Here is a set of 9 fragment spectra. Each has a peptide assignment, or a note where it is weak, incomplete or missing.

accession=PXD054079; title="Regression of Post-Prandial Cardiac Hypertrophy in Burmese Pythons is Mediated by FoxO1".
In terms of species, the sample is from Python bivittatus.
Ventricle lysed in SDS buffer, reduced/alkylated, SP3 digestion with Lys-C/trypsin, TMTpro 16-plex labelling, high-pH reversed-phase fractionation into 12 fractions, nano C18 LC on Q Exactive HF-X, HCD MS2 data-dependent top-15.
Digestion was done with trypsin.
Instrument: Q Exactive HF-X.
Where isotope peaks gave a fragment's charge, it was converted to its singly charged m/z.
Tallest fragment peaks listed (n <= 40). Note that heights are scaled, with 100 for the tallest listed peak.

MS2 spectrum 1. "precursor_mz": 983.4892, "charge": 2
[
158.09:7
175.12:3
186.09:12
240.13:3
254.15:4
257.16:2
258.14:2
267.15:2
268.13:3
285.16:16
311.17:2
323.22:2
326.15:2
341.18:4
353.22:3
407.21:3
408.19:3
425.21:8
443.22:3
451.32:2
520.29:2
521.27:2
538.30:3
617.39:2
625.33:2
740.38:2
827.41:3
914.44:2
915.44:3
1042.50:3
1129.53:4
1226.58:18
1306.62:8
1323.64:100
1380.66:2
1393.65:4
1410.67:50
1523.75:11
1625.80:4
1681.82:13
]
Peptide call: NAVGTISPPSQSSGYIMTR
Estimated confidence: confident
Marked peaks: a2 = 158.09, y1 = 175.12, b2 = 186.09, internal VGT-H2O = 240.13, a3 = 257.16, internal VGT = 258.14, b3-H2O = 267.15, b3-NH3 = 268.13, b3 = 285.16, y3 = 407.21, b5-H2O = 425.21, b5 = 443.22, y4 = 520.29, b6-H2O = 538.30, b7-H2O = 625.33, y6 = 740.38, y7 = 827.41, y8 = 914.44, y9 = 1042.50, y10 = 1129.53, y12-NH3 = 1306.62, y12 = 1323.64, y13-NH3 = 1393.65, y13 = 1410.67, y14 = 1523.75, y16 = 1681.82

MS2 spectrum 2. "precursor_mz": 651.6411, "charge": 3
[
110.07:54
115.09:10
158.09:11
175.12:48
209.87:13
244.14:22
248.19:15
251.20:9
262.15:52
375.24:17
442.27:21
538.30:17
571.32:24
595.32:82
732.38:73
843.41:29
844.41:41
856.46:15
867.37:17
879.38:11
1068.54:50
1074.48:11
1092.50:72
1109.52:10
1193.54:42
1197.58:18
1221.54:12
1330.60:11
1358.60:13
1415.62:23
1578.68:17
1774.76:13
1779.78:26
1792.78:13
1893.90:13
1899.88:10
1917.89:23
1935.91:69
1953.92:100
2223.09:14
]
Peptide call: (tmtpro)-HEERPDEHGYISR with an aluminium ion in place of three protons (+23.958 Da); the site is not settled
Estimated confidence: probable
Marked peaks: imm. H = 110.07, y1-NH3 = 158.09, y1 = 175.12, y2-H2O = 244.14, y2 = 262.15, y3 = 375.24, b1 = 442.27, y4 = 538.30, b2 = 571.32, y5 = 595.32, y6 = 732.38, y7-H2O = 843.41, b4 = 856.46, b6-H2O = 1074.48, b6 = 1092.50, a7 = 1193.54, b7 = 1221.54, a8 = 1330.60, b8 = 1358.60, b9 = 1415.62, b10 = 1578.68

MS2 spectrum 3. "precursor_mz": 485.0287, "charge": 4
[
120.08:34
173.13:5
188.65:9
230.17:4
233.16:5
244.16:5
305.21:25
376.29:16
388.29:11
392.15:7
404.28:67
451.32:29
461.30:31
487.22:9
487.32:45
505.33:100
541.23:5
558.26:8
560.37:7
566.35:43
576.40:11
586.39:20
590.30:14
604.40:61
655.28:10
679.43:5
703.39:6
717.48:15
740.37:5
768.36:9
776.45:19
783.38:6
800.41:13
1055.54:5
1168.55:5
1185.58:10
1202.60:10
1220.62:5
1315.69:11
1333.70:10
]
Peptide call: (tmtpro)-VTVLFAGQNIDK(tmtpro) with an aluminium ion in place of three protons (+23.958 Da); the site is not settled
Estimated confidence: probable
Marked peaks: imm. F = 120.08, tag ion = 305.21, a1 = 376.29, b1 = 404.28, y1 = 451.32, b2-H2O = 487.32, b2 = 505.33, a3 = 576.40, b3-H2O = 586.39, y2 = 590.30, b3 = 604.40, y3 = 703.39, b4 = 717.48, y4-NH3 = 800.41, y7-H2O = 1055.54, y8-H2O = 1202.60, y8 = 1220.62, y9-H2O = 1315.69, y9 = 1333.70

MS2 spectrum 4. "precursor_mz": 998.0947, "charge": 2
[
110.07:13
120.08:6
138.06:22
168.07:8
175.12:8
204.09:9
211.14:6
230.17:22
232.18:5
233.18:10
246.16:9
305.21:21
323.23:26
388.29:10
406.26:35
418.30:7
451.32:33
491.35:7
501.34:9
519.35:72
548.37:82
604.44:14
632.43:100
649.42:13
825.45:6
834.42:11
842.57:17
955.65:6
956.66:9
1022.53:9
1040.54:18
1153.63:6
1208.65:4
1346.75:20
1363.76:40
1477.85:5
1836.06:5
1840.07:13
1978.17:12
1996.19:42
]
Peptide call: no confident match

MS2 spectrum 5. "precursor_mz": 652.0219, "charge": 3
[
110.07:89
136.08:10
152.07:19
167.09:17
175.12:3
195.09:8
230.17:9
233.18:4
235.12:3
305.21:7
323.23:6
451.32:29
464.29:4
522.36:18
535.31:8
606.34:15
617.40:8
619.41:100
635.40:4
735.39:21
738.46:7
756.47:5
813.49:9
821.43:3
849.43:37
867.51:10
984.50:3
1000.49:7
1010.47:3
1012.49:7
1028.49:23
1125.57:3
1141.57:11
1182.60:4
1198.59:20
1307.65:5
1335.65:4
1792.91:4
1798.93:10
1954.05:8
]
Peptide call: unassigned

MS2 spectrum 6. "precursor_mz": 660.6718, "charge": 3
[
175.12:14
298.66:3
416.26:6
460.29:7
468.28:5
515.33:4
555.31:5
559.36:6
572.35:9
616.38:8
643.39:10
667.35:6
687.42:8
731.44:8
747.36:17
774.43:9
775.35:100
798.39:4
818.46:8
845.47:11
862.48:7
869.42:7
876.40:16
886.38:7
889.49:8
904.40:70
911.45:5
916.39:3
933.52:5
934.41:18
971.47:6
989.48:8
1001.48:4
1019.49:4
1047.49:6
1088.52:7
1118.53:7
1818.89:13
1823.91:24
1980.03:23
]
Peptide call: (tmtpro)-YSPEEIAMATVTALR plus an aluminium ion in place of three protons (+23.958 Da), site not determined
Estimated confidence: probable
Marked peaks: y1 = 175.12, y4 = 460.29, b1 = 468.28, b2 = 555.31, y5 = 559.36, y7 = 731.44, y8 = 862.48, b5-H2O = 916.39, y9 = 933.52, b5 = 934.41, a6 = 1019.49, b6 = 1047.49, b7 = 1118.53

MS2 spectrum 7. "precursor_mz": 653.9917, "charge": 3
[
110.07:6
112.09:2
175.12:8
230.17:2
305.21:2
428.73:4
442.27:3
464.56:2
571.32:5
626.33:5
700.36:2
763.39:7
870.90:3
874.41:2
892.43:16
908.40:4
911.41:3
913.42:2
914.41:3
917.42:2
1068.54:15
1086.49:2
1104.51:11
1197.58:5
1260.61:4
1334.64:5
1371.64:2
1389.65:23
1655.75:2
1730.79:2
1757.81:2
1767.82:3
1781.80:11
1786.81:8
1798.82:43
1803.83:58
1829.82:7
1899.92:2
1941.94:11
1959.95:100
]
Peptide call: (tmtpro)-HEERQDEH(ox)GFISR
Estimated confidence: unlikely
Marked peaks: imm. H = 110.07, imm. R-NH3 = 112.09, y1 = 175.12, tag ion = 305.21, b4++ = 428.73, b1 = 442.27, b2 = 571.32, b3 = 700.36, y9-H2O = 1086.49, y9 = 1104.51, y10 = 1260.61, y11-H2O = 1371.64, y11 = 1389.65, b12-H2O = 1767.82, precursor = 1959.95

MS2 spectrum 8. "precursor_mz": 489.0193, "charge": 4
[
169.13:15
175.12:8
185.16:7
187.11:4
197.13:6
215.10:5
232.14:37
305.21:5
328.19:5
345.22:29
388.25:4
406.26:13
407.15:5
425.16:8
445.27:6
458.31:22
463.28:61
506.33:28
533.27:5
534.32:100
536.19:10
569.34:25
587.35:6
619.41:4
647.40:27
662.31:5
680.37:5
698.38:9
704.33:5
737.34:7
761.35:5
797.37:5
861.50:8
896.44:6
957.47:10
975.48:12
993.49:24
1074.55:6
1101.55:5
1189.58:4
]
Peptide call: (tmtpro)-TGAIVDVPVGEELLGR plus an aluminium ion in place of three protons (+23.958 Da), site not determined
Estimated confidence: probable
Marked peaks: internal VP-CO = 169.13, y1 = 175.12, internal VD-CO = 187.11, internal VP = 197.13, internal VD = 215.10, y2 = 232.14, tag ion = 305.21, internal IVD = 328.19, y3 = 345.22, b1 = 406.26, internal PVGE(al) = 407.15, b2-H2O = 445.27, y4 = 458.31, b2 = 463.28, a3 = 506.33, b3 = 534.32, internal PVGE(al)E = 536.19, y5-H2O = 569.34, y5 = 587.35, a4 = 619.41, b4 = 647.40, y7 = 797.37, b6 = 861.50, y8 = 896.44, y9-H2O = 975.48, y9 = 993.49, y10-H2O = 1074.55, y11-H2O = 1189.58

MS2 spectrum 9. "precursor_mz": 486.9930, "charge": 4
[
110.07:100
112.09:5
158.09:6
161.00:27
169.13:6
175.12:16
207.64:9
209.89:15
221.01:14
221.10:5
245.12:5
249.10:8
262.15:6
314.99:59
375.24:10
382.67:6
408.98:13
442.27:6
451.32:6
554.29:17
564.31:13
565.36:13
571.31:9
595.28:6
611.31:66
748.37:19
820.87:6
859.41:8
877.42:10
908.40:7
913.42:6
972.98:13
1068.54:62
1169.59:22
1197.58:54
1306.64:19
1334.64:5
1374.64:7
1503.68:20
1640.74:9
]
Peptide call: no peptide assigned